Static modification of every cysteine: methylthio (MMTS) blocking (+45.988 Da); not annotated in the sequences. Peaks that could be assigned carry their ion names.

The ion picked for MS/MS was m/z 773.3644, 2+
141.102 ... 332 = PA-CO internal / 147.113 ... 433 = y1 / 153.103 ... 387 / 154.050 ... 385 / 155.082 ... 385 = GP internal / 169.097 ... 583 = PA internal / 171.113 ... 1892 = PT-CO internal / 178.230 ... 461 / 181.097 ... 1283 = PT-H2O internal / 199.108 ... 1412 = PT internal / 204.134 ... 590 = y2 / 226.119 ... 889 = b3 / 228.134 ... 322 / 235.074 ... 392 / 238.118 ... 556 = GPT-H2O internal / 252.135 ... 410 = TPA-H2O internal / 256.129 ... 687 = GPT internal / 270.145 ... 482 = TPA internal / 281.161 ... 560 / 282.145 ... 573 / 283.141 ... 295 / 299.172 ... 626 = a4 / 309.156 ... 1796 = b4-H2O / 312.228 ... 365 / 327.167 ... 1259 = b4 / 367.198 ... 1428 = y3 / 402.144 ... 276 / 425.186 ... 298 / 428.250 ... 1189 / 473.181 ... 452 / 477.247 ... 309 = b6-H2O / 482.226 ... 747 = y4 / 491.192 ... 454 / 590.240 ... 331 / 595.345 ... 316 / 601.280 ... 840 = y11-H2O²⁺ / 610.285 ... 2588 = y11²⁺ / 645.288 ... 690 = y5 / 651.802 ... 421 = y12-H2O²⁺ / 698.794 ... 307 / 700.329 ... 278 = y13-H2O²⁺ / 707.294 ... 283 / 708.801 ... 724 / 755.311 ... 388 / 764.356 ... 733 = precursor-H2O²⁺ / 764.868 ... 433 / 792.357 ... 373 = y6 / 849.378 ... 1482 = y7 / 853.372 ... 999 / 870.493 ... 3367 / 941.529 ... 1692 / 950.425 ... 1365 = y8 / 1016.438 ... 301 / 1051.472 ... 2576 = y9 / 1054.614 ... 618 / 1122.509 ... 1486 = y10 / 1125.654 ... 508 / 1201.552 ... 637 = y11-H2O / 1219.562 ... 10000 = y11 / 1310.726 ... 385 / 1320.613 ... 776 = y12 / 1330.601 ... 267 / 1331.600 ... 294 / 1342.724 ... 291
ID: AGPTPATTGFYDYGK
Estimated confidence: 99%
Calculated mass: 1544.7147 Da
Explained intensity: 69%
Backbone bonds with an ion: 12 of 14
Protein's organism: Mus musculus
Measured neutral mass: 1544.714 Da
Residues whose order the peaks leave open: A1-P3

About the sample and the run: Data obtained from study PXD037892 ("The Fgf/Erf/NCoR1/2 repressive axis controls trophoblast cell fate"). Sample: Mus musculus. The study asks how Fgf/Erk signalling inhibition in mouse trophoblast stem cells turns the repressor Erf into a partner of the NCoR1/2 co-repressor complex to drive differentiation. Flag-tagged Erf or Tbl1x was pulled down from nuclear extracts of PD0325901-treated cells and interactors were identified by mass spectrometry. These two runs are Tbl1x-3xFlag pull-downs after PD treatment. Proteolysis: trypsin. Precursor fragmentation: HCD.